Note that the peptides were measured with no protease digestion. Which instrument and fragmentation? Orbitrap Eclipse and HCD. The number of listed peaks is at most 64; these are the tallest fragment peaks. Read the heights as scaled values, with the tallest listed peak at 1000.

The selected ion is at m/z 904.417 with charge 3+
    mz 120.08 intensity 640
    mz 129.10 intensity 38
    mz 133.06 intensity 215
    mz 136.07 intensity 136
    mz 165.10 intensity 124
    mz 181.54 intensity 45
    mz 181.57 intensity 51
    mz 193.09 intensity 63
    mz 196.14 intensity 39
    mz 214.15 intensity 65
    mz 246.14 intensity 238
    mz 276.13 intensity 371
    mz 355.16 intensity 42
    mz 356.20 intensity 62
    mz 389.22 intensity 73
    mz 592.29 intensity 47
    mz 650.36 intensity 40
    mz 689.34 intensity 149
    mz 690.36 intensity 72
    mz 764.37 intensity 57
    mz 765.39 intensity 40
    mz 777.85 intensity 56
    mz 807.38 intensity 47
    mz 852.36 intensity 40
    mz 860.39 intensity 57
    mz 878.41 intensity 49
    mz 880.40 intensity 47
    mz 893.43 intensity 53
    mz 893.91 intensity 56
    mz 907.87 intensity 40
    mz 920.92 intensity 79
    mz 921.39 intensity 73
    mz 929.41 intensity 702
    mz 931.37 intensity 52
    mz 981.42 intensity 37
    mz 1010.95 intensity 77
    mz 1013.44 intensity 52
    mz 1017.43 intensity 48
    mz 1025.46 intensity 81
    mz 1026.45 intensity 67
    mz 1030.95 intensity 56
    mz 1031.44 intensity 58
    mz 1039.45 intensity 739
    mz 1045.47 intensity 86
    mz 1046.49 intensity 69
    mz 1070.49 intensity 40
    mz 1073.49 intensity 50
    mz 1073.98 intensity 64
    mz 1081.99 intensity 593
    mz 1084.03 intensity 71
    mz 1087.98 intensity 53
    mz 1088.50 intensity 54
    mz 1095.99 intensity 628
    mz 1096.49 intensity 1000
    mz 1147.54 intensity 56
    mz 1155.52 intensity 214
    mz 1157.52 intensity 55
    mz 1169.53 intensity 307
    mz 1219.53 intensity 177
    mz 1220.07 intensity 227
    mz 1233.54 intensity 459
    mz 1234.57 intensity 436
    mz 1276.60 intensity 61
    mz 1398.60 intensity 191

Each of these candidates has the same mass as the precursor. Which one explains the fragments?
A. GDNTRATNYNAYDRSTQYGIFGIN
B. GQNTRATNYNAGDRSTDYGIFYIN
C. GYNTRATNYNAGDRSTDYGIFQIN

Candidate C. b and y ions matched: 3 for A, 3 for B and 14 for C.

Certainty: secure, 99%
Labelled peaks: 133.06 y1+, 246.14 y2+, 592.29 b5+, 764.37 b7+, 878.41 b8+, 1155.52 b10+, 1398.60 b13+, 777.85 b14++, 929.41 b17++, 1010.95 b18++, 1039.45 b19++, 1095.99 b20++, 1169.53 b21++, 1233.54 b22++, 860.39 b8-H2O+, 1030.95 b19-NH3++, 193.09 a2+, 276.13 internal FQ, 389.22 internal IFQ, 120.08 Imm-F, 136.07 Imm-Y, 1096.49 b20++ isotope